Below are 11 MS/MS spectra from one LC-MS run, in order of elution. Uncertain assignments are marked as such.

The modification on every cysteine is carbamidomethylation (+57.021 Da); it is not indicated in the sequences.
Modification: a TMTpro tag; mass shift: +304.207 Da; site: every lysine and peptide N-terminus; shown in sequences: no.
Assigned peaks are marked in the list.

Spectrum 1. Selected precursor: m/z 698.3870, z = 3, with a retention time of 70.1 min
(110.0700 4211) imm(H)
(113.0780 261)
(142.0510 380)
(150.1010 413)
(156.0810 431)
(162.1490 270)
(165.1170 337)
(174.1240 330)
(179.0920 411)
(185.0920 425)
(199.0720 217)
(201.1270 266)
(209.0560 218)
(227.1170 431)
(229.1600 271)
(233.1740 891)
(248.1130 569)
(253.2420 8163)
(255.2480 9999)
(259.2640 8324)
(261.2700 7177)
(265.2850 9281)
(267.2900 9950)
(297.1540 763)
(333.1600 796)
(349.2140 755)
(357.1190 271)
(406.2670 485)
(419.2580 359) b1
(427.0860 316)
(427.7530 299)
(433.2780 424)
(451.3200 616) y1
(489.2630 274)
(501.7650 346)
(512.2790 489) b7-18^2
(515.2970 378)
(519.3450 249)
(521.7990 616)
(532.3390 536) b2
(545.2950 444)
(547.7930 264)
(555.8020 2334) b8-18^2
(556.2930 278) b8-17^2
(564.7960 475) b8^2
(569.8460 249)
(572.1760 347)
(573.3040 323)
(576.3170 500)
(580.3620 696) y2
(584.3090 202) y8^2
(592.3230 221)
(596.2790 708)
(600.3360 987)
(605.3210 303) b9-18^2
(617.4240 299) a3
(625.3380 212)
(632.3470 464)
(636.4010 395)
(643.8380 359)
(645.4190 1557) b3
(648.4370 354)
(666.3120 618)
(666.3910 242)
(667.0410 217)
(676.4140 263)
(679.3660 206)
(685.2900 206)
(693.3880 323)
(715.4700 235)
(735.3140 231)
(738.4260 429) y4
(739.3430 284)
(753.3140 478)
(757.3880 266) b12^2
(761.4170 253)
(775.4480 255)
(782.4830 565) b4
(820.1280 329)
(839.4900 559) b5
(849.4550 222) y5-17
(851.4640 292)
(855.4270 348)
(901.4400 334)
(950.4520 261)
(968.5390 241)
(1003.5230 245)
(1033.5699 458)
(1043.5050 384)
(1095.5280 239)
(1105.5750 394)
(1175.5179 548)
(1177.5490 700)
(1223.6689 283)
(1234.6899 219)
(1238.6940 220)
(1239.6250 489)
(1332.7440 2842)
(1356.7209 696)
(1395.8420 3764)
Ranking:
1) NIIHGSDSVQSAEK - 0.90
Chemical formula: C77[13C]14H151N21[15N]4O30; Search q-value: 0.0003; Precursor neutral mass: 2092.139 Da

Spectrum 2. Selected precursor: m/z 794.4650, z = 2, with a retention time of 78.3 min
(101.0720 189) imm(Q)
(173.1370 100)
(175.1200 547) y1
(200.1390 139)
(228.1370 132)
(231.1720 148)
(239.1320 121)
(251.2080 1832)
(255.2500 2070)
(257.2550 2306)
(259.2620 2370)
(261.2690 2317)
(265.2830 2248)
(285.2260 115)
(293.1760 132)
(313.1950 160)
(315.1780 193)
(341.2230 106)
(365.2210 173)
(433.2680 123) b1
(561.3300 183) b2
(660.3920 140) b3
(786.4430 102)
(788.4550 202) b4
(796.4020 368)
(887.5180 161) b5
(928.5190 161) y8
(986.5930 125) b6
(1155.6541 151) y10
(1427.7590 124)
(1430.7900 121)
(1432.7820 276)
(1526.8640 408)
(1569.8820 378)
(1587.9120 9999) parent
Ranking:
1) QQVQVVGLQER - 0.90
Chemical formula: C62[13C]7H119N19[15N]2O21; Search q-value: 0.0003; Precursor neutral mass: 1586.915 Da

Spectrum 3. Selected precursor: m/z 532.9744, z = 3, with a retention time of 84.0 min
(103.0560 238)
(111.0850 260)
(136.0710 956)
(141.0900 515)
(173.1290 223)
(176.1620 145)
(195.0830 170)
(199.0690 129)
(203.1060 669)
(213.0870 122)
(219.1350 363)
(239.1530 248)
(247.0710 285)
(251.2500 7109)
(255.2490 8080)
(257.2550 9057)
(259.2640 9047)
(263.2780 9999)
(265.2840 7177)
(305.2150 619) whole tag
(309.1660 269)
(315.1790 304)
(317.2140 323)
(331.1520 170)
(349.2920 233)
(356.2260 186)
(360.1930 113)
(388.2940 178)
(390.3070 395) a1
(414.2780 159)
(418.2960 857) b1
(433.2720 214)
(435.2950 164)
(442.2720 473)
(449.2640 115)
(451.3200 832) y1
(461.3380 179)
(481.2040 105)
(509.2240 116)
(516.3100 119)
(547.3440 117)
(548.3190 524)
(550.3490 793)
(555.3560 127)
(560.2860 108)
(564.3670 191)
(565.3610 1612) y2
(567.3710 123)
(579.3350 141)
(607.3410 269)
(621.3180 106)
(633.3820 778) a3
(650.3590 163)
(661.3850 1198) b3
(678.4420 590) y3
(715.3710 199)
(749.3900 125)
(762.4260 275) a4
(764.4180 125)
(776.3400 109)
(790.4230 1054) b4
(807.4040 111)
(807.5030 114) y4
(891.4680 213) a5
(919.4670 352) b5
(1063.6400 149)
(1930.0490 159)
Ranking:
1) IDQEELNK - 0.90
Chemical formula: C57[13C]14H119N13[15N]4O23; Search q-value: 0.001; Precursor neutral mass: 1595.901 Da

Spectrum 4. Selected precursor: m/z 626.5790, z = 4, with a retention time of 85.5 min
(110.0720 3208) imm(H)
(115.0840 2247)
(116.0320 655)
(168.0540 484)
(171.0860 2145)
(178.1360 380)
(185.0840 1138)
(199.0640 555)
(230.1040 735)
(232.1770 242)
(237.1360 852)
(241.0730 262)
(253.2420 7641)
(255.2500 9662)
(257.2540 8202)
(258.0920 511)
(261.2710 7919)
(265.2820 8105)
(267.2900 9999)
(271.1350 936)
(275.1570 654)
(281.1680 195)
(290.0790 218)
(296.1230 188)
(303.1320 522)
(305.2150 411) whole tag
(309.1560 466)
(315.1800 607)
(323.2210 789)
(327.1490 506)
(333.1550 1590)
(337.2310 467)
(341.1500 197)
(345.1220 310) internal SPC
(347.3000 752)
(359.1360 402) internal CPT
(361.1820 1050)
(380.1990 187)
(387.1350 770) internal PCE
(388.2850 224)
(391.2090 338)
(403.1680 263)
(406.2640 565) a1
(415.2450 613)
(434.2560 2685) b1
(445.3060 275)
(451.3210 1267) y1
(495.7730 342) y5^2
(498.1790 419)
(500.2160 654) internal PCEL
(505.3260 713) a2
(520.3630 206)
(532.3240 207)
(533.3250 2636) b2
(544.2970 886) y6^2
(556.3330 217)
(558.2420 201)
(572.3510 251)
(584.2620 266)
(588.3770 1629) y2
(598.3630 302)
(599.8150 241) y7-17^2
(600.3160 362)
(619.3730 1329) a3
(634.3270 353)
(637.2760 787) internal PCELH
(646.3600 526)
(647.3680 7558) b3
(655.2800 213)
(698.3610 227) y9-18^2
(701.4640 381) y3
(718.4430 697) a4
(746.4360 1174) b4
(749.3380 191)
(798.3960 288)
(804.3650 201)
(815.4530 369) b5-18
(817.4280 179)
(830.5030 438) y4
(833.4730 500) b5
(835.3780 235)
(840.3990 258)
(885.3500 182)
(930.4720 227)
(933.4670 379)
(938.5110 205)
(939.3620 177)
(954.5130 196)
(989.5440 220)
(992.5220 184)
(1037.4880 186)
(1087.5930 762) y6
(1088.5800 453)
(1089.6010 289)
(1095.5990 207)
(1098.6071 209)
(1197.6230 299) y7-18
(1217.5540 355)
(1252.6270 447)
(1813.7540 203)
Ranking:
1) EVNVSPCPTQPCELHK - 0.99
Chemical formula: C95[13C]14H177N25[15N]4O33S2; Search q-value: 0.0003; Precursor neutral mass: 2502.287 Da

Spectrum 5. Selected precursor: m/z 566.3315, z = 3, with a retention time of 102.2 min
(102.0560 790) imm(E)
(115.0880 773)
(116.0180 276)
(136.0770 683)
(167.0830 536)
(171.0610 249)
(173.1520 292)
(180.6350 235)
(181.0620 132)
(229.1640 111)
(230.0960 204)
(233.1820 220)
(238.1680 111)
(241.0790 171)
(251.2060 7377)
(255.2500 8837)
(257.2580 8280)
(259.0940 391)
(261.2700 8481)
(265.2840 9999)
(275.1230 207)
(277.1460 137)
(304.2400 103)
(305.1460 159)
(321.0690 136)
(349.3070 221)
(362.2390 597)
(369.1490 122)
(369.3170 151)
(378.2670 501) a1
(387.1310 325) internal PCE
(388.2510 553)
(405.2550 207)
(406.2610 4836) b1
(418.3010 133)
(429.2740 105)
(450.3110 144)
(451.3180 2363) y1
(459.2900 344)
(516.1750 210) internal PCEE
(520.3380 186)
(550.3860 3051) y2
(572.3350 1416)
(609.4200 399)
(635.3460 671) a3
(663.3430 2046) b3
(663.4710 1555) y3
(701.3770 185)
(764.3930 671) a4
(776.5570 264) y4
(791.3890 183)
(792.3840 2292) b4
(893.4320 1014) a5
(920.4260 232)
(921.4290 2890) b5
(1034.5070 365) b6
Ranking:
1) TPCEEILVK - 0.99
Chemical formula: C63[13C]14H131N13[15N]4O22S; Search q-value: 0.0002; Precursor neutral mass: 1695.973 Da

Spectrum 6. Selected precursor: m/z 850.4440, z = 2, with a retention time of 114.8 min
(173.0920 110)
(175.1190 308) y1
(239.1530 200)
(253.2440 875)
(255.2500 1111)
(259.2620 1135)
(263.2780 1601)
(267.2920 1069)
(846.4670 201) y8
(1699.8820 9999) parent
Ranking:
1) FSAEDEALSSIAR - 0.60
Precursor neutral mass: 1698.873 Da

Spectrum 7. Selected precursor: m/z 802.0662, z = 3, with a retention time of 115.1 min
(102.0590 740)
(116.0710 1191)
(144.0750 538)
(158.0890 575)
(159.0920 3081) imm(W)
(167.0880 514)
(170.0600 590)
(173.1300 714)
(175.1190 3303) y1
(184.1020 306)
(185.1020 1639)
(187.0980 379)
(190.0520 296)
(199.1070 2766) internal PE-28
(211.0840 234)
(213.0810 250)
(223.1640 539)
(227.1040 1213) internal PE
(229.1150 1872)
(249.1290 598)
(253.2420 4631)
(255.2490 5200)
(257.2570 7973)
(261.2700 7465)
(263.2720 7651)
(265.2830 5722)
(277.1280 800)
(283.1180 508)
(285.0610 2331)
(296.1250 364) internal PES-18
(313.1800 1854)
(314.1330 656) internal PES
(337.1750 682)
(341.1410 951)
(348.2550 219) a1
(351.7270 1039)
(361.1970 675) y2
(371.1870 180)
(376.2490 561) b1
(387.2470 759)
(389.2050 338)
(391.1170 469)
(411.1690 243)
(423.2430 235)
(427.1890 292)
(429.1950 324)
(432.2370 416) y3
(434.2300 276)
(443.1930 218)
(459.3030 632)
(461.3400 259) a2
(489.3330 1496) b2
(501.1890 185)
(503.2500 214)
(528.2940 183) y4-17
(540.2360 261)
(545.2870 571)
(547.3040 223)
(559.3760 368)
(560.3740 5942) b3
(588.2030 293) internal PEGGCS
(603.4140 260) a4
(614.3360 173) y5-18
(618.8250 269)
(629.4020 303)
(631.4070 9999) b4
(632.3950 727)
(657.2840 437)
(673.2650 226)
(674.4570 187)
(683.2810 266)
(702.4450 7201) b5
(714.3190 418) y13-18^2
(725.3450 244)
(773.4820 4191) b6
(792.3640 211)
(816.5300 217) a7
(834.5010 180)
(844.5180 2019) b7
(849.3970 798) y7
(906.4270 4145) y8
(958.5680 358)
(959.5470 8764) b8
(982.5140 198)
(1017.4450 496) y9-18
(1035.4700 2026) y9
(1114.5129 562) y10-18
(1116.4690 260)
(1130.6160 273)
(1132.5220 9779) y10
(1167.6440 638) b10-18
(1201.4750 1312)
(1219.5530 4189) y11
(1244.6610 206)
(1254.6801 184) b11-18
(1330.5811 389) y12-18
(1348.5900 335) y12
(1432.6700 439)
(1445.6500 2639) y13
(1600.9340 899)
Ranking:
1) ALAAAAADPESPEGGCSLAWR - 0.99
Chemical formula: C97[13C]7H163N27[15N]2O34S; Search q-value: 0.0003; Precursor neutral mass: 2403.177 Da

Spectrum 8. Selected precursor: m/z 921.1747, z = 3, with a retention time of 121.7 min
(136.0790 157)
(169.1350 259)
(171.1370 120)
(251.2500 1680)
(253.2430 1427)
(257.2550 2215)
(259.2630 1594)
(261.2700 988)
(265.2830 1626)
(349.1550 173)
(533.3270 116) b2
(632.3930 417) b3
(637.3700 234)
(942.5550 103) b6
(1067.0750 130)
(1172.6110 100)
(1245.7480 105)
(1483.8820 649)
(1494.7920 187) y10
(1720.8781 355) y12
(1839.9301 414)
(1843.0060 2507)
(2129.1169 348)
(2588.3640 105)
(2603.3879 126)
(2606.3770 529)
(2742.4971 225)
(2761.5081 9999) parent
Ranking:
1) EVVPVNVPEAQEEMKEVAR - 0.90
Chemical formula: C108[13C]14H203N27[15N]4O38S; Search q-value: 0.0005; Precursor neutral mass: 2760.502 Da

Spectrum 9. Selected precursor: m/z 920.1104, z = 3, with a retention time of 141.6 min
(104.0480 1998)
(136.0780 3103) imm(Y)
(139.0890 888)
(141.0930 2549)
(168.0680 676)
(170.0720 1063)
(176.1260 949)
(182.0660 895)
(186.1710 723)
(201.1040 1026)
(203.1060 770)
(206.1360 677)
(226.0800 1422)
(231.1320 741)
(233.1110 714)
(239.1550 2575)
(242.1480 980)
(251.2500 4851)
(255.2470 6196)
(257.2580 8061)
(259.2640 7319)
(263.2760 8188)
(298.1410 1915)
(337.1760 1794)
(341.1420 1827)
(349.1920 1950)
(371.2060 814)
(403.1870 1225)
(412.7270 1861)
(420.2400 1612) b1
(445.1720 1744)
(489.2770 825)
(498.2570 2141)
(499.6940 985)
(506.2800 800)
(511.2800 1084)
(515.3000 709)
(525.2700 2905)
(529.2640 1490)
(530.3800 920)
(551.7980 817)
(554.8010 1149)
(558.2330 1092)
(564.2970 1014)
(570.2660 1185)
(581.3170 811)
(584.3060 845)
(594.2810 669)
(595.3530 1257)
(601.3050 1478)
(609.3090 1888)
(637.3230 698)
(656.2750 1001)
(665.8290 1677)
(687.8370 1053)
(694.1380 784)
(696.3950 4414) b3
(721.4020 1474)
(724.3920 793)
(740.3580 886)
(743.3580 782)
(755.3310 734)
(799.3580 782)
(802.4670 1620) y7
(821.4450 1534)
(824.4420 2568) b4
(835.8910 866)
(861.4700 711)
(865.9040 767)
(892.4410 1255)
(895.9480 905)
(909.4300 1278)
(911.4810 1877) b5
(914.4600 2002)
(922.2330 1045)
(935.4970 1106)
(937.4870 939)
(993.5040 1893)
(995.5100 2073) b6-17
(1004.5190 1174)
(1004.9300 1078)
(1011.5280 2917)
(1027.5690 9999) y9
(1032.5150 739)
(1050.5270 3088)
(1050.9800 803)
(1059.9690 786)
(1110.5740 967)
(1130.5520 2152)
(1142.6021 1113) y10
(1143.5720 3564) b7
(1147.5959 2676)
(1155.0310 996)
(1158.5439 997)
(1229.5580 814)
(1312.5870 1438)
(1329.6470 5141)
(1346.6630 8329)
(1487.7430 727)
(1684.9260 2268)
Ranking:
1) DYIQSTMETENDPQCLLGLAR - 0.90
Chemical formula: C110[13C]7H189N29[15N]2O41S2; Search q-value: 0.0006; Precursor neutral mass: 2757.309 Da

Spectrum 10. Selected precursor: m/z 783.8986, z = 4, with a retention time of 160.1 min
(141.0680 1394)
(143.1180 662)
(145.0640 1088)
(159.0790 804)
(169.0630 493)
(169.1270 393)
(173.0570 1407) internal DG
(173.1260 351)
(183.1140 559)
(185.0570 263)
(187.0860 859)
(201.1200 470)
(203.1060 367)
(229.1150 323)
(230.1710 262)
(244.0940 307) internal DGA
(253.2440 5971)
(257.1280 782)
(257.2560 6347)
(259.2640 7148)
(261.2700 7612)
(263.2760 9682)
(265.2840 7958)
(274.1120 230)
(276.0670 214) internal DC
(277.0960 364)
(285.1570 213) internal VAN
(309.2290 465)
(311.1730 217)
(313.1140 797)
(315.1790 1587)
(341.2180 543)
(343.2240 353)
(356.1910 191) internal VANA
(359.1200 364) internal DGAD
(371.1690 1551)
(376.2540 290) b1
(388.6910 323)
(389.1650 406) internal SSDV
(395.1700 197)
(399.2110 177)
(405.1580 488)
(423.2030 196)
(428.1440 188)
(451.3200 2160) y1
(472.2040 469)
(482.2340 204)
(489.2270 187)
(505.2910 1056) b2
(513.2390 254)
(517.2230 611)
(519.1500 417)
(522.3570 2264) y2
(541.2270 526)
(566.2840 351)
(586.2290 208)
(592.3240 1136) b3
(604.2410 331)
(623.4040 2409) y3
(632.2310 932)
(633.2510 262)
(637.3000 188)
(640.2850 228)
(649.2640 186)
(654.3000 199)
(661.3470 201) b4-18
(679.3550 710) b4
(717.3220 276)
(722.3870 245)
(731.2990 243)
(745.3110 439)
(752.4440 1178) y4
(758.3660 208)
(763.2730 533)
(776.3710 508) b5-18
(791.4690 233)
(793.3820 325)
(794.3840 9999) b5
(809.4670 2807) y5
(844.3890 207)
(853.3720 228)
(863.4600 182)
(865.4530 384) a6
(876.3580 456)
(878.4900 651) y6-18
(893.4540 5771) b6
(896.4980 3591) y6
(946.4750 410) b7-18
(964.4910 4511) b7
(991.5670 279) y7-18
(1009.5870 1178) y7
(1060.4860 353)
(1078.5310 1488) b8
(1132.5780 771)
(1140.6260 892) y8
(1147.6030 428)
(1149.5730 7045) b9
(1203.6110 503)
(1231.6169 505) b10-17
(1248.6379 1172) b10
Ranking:
1) AESSDVANAVLDGADCIMLSGETAK - 0.99
Chemical formula: C118[13C]14H220N30[15N]4O48S2; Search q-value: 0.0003; Precursor neutral mass: 3131.565 Da

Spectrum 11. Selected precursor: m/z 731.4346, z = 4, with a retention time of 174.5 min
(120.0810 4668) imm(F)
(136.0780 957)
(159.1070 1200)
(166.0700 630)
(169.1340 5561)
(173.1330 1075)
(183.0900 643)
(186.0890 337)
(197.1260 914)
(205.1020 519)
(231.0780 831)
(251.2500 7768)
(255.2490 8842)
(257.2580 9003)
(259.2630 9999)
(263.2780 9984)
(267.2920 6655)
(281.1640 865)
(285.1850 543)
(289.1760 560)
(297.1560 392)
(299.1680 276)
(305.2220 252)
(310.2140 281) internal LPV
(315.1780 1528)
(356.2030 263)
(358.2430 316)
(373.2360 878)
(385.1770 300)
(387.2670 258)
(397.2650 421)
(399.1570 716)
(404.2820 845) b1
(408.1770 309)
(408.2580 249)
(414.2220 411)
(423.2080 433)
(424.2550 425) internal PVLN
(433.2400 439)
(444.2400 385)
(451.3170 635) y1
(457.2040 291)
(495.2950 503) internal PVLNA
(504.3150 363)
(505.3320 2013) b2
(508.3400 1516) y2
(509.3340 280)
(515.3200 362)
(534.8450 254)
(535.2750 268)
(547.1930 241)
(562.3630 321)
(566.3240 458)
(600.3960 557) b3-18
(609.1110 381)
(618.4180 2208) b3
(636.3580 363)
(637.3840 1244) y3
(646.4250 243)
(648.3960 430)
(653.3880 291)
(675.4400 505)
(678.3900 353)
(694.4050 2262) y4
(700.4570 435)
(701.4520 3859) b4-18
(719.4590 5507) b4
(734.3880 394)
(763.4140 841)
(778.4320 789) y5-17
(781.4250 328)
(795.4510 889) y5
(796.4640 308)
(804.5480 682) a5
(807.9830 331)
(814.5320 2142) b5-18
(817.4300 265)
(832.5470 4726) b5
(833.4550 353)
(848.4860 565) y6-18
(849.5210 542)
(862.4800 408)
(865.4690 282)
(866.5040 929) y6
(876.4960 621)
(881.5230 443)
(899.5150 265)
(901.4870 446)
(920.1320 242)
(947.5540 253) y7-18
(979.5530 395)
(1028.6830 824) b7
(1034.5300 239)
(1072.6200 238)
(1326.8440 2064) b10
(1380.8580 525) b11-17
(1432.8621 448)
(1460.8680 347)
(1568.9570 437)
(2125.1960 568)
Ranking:
1) VTLTLPVLNAAQSVVFVATGEGK - 0.99
Chemical formula: C121[13C]14H226N28[15N]4O38; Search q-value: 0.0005; Precursor neutral mass: 2921.709 Da

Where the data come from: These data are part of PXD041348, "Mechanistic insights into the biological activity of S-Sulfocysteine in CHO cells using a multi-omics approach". Biological source: Cricetulus griseus. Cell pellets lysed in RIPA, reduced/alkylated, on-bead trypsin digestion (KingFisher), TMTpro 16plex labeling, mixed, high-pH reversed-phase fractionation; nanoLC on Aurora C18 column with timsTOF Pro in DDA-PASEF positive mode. Sample conditions: run type: fraction series; strain: CHO-K1 GS; material: cells; extract: tryptic peptides, high pH reversed-phase fraction; fraction: fraction 2. Protease for the digest: trypsin. Acquired on timsTOF Pro.